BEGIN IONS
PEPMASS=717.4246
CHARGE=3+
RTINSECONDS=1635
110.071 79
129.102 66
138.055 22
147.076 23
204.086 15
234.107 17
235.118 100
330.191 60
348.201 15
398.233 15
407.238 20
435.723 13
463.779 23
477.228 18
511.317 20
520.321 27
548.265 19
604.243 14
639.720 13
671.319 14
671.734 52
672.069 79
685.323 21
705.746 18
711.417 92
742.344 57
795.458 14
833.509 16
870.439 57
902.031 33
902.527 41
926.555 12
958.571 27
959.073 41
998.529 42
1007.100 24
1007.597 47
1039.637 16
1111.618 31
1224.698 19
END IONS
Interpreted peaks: 110.071: imm(H); 147.076: y1; 234.107: y2; 235.118: b2; 330.191: b3-H2O; 348.201: b3; 398.233: b7-H2O++; 407.238: b7++; 435.723: y8++; 463.779: b8++; 477.228: y4; 511.317: b9-H2O++; 520.321: b9++; 548.265: y5; 671.734: y18+++; 672.069: y18+++ M+1; 685.323: y6; 711.417: parent-H2O+++; 742.344: y7; 795.458: b7-H2O; 870.439: y8; 902.031: y16++; 902.527: y16++ M+1; 926.555: b8; 958.571: y17++; 959.073: b17++; 998.529: y9; 1007.100: y18++; 1007.597: y18++ M+1; 1039.637: b9; 1111.618: y10; 1224.698: y11
Match: HPLHSKIIIIKKGHAKDSQ - near certain
Modified residues: none
Formula: C97H164N30O25
Precursor mass error: +1.7 ppm
Bond coverage: 14 of 18
Protein: Insulin-like growth factor-binding protein 3 (IGFBP3, P17936)
Protein's organism: Homo sapiens
Precursor neutral mass: 2149.252 Da
Order not shown by the fragments: H4-I7, K16-D17

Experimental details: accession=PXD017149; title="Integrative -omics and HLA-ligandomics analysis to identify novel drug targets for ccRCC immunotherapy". Sample organism: Homo sapiens. No enzymatic digestion preceded the measurement of these peptides. The peptide ions were fragmented by HCD; the mass spectrometer was LTQ Orbitrap.